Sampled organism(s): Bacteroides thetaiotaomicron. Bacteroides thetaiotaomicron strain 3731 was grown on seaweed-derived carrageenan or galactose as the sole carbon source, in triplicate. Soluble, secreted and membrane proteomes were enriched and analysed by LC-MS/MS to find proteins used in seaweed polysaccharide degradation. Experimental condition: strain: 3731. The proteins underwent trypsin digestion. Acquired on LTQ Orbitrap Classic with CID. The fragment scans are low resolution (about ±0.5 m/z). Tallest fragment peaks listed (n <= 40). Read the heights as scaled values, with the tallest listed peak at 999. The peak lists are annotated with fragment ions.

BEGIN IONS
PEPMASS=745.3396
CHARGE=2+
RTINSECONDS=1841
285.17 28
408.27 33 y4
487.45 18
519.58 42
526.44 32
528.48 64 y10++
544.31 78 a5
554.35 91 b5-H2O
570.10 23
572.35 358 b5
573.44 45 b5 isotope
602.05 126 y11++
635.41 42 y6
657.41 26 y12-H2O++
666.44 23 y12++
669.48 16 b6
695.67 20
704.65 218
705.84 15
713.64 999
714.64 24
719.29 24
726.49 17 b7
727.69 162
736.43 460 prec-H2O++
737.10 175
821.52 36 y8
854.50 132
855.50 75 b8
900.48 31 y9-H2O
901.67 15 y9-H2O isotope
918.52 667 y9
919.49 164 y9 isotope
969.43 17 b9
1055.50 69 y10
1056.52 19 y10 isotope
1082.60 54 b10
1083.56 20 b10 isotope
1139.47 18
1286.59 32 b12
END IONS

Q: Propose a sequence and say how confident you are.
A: GTEFHPGENIGM(ox)GK (99%)

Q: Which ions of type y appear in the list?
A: y4, y6, y8, y9, y10, y11 and y12.

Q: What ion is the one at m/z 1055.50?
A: The peak at m/z 1055.50 belongs to y10, i.e. the last 10 residues (HPGENIGMGK), charge 1+.

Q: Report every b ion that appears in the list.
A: b5, b6, b7, b8, b9, b10 and b12.

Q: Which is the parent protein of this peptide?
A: Large ribosomal subunit protein bL27 (rpmA, Q89ZR3), residues 42 to 55.